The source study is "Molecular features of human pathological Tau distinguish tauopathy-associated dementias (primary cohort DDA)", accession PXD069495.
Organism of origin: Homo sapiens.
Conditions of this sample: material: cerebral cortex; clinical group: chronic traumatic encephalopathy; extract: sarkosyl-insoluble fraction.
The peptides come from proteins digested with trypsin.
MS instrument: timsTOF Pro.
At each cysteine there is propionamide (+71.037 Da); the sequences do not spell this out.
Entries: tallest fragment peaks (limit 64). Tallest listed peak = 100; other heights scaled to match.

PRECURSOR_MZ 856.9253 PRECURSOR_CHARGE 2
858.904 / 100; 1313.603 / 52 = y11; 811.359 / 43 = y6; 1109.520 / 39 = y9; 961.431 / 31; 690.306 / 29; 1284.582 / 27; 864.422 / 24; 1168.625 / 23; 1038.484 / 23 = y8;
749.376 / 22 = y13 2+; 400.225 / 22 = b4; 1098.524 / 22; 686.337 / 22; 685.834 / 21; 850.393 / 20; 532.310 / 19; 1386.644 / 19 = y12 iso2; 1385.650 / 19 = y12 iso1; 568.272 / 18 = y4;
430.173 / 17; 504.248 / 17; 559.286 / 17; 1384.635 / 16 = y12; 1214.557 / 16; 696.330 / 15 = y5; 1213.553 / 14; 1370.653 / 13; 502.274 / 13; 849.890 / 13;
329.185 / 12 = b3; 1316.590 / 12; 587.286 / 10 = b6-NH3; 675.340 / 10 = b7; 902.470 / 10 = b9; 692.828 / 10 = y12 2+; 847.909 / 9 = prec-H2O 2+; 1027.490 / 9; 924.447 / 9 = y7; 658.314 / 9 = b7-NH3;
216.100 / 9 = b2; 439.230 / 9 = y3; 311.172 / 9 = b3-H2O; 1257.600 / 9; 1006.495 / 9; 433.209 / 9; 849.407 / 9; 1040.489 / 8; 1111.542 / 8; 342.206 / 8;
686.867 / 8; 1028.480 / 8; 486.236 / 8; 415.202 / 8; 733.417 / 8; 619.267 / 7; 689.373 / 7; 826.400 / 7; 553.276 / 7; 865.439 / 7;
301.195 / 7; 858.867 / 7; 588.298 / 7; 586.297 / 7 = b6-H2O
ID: NTLAGFANIDQETYR
Assignment confidence: 99%
Calculated monoisotopic mass: 1711.8166 Da | Intensity explained: 39% | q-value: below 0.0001 | Protein: Protein-tyrosine kinase 2-beta (PTK2B, Q14289) | Residues: 252-266 | Taxon: Homo sapiens | Termini: one end was not made by the enzyme | Stretches of unproven order: N1-T2, G5-F6, T13-R15